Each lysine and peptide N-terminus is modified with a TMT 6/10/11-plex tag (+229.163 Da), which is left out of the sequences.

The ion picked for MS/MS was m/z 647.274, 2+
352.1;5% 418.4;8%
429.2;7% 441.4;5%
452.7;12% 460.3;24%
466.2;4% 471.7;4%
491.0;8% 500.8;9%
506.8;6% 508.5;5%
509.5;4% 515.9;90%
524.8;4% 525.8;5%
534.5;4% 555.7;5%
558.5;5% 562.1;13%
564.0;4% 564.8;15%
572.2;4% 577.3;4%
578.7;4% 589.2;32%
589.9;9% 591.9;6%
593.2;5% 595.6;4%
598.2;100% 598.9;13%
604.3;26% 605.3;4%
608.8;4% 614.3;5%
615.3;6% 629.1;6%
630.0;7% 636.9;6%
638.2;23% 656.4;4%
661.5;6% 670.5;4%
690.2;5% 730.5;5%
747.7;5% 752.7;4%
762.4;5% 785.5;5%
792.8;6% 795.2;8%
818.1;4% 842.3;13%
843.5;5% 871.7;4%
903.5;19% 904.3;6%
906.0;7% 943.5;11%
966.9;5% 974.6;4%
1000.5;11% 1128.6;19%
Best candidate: TSWGS[Phospho]DGQF [high, 99%]
Modified residues: phosphorylation on S5
Explained intensity: 46%
Backbone bonds with an ion: 6 of 8
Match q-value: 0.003
Precursor neutral mass: 1292.533 Da
Order not fixed by the main ion series: T1-S2, S5-D6
Peaks accounted for: 418.4 -> b2; 604.3 -> b3; 661.5 -> b4; 943.5 -> b6; 1000.5 -> b7; 1128.6 -> b8; 615.3 -> y5-H2O; 730.5 -> b5-H3PO4; 515.9 -> b8-H3PO4(2+); 598.2 -> precursor-H3PO4(2+); 638.2 -> precursor-H2O(2+); 605.3 -> b3 13C

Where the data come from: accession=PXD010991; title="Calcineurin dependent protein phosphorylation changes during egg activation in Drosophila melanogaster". Source organism: Drosophila melanogaster. The sample was digested using trypsin. What were the spectra measured on? Orbitrap Fusion. MS2 resolution: low (0.5 m/z tolerance).